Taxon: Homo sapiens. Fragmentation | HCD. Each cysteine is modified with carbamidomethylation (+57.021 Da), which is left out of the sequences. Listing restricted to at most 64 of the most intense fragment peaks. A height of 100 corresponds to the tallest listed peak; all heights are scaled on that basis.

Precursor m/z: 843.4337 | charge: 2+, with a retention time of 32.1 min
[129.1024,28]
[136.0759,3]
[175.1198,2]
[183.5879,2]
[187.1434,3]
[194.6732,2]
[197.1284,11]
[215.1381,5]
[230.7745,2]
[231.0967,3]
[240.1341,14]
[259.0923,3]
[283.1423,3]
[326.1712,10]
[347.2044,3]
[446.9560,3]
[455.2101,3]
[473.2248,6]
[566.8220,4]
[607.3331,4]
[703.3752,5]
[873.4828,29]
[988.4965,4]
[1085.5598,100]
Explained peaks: 175.1198 = y1 +R | 347.2044 = y3 +AT | 703.3752 = y6 +INE | 873.4828 = y8 +GL | 988.4965 = y9 +D | 1085.5598 = y10 +P | 607.3331 = y11(2+) +K | 215.1381 = b2 +LT | 473.2248 = b4 +EE | 197.1284 = b2-18 | 326.1712 = b3-18 | 455.2101 = b4-18 | 187.1434 = a2 | 231.0967 = TE internal | 259.0923 = EE internal
Best hit: LTEEKPDGLINEATR
Match confidence: 90%
Calculated monoisotopic mass: 1684.8632 Da
Precursor neutral mass: 1684.853 Da
Residues whose order the peaks leave open: L1-T2, G8-L9, I10-E12, A13-T14